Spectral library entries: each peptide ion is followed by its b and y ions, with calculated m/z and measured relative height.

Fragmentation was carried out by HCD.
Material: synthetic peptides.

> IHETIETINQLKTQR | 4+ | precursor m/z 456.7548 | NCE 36
- 251.150 : 100.0 [b2]
- 481.241 : 88.0 [b4]
- 404.225 : 87.0 [y3]
- 532.320 : 87.0 [y4]
- 645.404 : 78.0 [y5]
- 887.506 : 74.0 [y7]
- 444.257 : 69.0 [y7²⁺]
- 380.193 : 68.0 [b3]
- 773.463 : 37.0 [y6]
- 175.119 : 34.0 [y1]
- 551.322 : 27.0 [y9²⁺]
- 500.799 : 25.0 [y8²⁺]
- 303.178 : 18.0 [y2]
- 594.325 : 18.0 [b5]
- 615.844 : 8.0 [y10²⁺]
- 723.367 : 8.0 [b6]
- 362.187 : 7.0 [b6²⁺]
- 1000.590 : 7.0 [y8]
- 323.206 : 5.0 [y5²⁺]
- 387.235 : 4.0 [y6²⁺]
- 266.664 : 2.0 [y4²⁺]

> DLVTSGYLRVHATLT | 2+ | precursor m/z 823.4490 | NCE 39
- 229.118 : 100.0 [b2]
- 1318.711 : 31.0 [y12]
- 1217.664 : 23.0 [y11]
- 1130.632 : 13.0 [y10]
- 328.187 : 12.0 [b3]
- 1005.536 : 9.0 [b9]
- 429.234 : 5.0 [b4]
- 797.463 : 5.0 [y7]
- 1073.610 : 5.0 [y9]
- 1104.605 : 5.0 [b10]
- 1417.780 : 5.0 [y13]
- 233.150 : 4.0 [y2]
- 542.293 : 4.0 [y5]
- 910.547 : 4.0 [y8]
- 120.066 : 2.0 [y1]
- 621.336 : 2.0 [b11²⁺]
- 709.394 : 2.0 [y13²⁺]
- 1241.664 : 2.0 [b11]

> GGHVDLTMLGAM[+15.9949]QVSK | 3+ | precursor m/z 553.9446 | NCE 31
- 736.366 : 100.0 [y7]
- 680.336 : 45.0 [b7]
- 811.377 : 38.0 [b8]
- 849.450 : 24.0 [y8]
- 425.229 : 16.0 [y8²⁺]
- 234.145 : 15.0 [y2]
- 679.344 : 14.0 [y6]
- 579.289 : 13.0 [b6]
- 608.307 : 13.0 [y5]
- 147.113 : 11.0 [y1]
- 466.204 : 10.0 [b5]
- 351.178 : 9.0 [b4]
- 252.109 : 8.0 [b3]
- 461.272 : 7.0 [y4]
- 368.687 : 6.0 [y7²⁺]
- 333.213 : 3.0 [y3]
- 340.176 : 3.0 [y6²⁺]
- 924.461 : 3.0 [b9]
- 981.482 : 3.0 [b10]
- 304.657 : 2.0 [y5²⁺]

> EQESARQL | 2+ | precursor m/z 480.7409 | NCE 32
- 703.373 : 100.0 [y6]
- 574.331 : 81.0 [y5]
- 487.299 : 29.0 [y4]
- 416.262 : 21.0 [y3]
- 258.108 : 9.0 [b2]
- 132.102 : 7.0 [y1]
- 701.321 : 3.0 [b6]
- 287.669 : 2.0 [y5²⁺]
- 831.432 : 2.0 [y7]
- 260.160 : 1.0 [y2]

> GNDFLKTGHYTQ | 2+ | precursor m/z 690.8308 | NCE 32
- 287.099 : 100.0 [b3]
- 248.124 : 68.0 [y2]
- 834.410 : 68.0 [y7]
- 147.076 : 54.0 [y1]
- 485.741 : 48.0 [b9²⁺]
- 970.474 : 45.0 [b9]
- 947.495 : 43.0 [y8]
- 706.315 : 36.0 [y6]
- 172.072 : 33.0 [b2]
- 434.167 : 25.0 [b4]
- 567.272 : 19.0 [b10²⁺]
- 1133.537 : 19.0 [b10]
- 605.268 : 18.0 [y5]
- 547.251 : 14.0 [b5]
- 617.796 : 14.0 [b11²⁺]
- 548.246 : 13.0 [y4]
- 1094.563 : 13.0 [y9]
- 411.187 : 12.0 [y3]
- 833.415 : 11.0 [b8]
- 1209.590 : 10.0 [y10]
- 776.394 : 9.0 [b7]
- 547.785 : 7.0 [y9²⁺]
- 474.251 : 4.0 [y8²⁺]
- 1234.585 : 4.0 [b11]
- 417.709 : 3.0 [y7²⁺]
- 662.320 : 2.0 [y11²⁺]
- 675.346 : 2.0 [b6]

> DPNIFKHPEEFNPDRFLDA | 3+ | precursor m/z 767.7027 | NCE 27
- 833.415 : 100.0 [y7]
- 931.447 : 77.4 [y15²⁺]
- 725.336 : 52.9 [y12²⁺]
- 327.130 : 32.1 [b3]
- 947.458 : 30.2 [y8]
- 417.211 : 28.3 [y7²⁺]
- 793.865 : 26.4 [y13²⁺]
- 677.825 : 24.5 [b11²⁺]
- 987.989 : 24.5 [y16²⁺]
- 1045.010 : 24.5 [y17²⁺]
- 205.082 : 22.6 [y2]
- 734.846 : 22.6 [b12²⁺]
- 440.214 : 20.8 [b4]
- 604.291 : 17.0 [b10²⁺]
- 1049.013 : 17.0 [b17²⁺]
- 213.087 : 15.1 [b2]
- 539.769 : 13.2 [b9²⁺]
- 1094.526 : 13.2 [y9]
- 857.913 : 11.3 [y14²⁺]
- 1223.569 : 11.3 [y10]
- 621.336 : 9.4 [y5]
- 736.362 : 7.6 [y6]
- 587.282 : 3.8 [b5]

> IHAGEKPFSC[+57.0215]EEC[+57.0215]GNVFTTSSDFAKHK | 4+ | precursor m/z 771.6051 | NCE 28
- 251.150 : 100.0 [b2]
- 858.859 : 71.0 [b15²⁺]
- 908.393 : 51.0 [b16²⁺]
- 1121.559 : 51.0 [y10]
- 1020.511 : 43.0 [y9]
- 919.463 : 41.0 [y8]
- 832.431 : 36.0 [y7]
- 1268.627 : 35.0 [y11]
- 322.187 : 26.0 [b3]
- 284.172 : 25.0 [y2]
- 634.817 : 22.0 [y11²⁺]
- 801.837 : 22.0 [b14²⁺]
- 945.090 : 21.0 [y25³⁺]
- 561.283 : 20.0 [y10²⁺]
- 147.113 : 19.0 [y1]
- 773.327 : 19.0 [b13²⁺]
- 630.372 : 15.0 [y5]
- 693.311 : 15.0 [b12²⁺]
- 510.759 : 13.0 [y9²⁺]
- 1224.533 : 13.0 [y21²⁺]
- 412.267 : 10.0 [y3]
- 745.399 : 10.0 [y6]
- 508.251 : 9.0 [b5]
- 605.931 : 9.0 [b16³⁺]
- 636.346 : 9.0 [b6]
- 460.235 : 8.0 [y8²⁺]
- 483.304 : 8.0 [y4]
- 564.269 : 7.0 [b10²⁺]
- 849.899 : 7.0 [y15²⁺]
- 880.468 : 7.0 [b8]
- 1102.473 : 7.0 [y19²⁺]
- 914.420 : 6.0 [y16²⁺]
- 684.351 : 5.0 [y12²⁺]